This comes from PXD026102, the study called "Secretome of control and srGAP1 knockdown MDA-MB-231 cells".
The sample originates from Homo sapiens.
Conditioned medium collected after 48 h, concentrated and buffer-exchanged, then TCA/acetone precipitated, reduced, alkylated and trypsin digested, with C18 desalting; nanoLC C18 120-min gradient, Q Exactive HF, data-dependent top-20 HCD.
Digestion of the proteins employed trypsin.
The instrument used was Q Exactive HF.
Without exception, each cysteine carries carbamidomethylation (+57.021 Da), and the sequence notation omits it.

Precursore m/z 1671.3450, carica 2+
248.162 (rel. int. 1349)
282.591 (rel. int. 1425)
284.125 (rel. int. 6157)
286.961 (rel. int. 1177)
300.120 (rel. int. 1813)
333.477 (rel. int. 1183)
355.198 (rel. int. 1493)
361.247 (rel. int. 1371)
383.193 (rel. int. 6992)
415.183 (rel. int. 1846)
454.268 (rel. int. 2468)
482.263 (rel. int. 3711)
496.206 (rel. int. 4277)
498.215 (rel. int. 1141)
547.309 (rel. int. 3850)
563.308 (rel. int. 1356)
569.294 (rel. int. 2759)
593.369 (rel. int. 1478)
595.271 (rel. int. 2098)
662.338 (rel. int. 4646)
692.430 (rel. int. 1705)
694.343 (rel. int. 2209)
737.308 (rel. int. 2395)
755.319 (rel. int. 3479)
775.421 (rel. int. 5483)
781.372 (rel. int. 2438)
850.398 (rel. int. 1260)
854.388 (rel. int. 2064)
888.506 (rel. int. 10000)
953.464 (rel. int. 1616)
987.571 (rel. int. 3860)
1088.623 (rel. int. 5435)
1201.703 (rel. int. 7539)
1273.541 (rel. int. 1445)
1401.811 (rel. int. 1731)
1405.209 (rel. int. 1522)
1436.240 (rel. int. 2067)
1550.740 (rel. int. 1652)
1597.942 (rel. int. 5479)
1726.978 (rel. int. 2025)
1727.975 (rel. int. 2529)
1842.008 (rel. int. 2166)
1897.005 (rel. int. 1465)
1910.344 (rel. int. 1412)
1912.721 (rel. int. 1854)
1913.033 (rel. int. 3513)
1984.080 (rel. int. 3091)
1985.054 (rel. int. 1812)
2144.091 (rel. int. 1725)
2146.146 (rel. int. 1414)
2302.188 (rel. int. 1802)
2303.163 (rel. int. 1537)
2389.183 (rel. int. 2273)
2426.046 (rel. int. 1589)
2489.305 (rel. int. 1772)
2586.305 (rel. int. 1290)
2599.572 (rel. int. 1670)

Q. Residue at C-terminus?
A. Lysine [K].

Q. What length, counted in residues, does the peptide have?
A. It contains 33 residues.

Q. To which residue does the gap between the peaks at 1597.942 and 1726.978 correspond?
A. Subtraction gives 129.036, which matches the residue mass of glutamate (E) (129.043).

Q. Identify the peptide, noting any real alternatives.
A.
  TASPDPGEVVSSACAADEPVTVLTVILDADLTK - 99%

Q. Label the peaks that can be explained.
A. 888.506 y8, 1201.703 y11, 383.193 int. PGEV, 284.125 int. PGE, 775.421 y7, 1597.942 y15, 1088.623 y10, 662.338 y6, 496.206 int. PDPGE, 987.571 y9, 547.309 y5, 482.263 int. PGEVV, 1913.033 y18, 755.319 b8, 1984.080 y19, 569.294 int. PGEVVS, 1727.975 y16+i, 737.308 b8-18, 2389.183 y23, 1842.008 y17, 595.271 int. PDPGEV, 854.388 b9, 1726.978 y16, 415.183 int. LDAD, 300.120 int. SPD, 2302.188 y22, 1401.811 y13, 2144.091 y20, 953.464 b10, 361.247 y3, 248.162 y2

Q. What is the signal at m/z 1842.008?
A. Assignment for m/z 1842.008: y17, i.e. the last 17 residues (DEPVTVLTVILDADLTK), charge 1+.

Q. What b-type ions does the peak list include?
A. b8, b9 and b10.

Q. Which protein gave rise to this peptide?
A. Dystroglycan 1 (DAG1, Q14118), residues 169 to 201.

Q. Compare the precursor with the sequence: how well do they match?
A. The error is +4.7 ppm, given a calculated m/z of 1671.3371.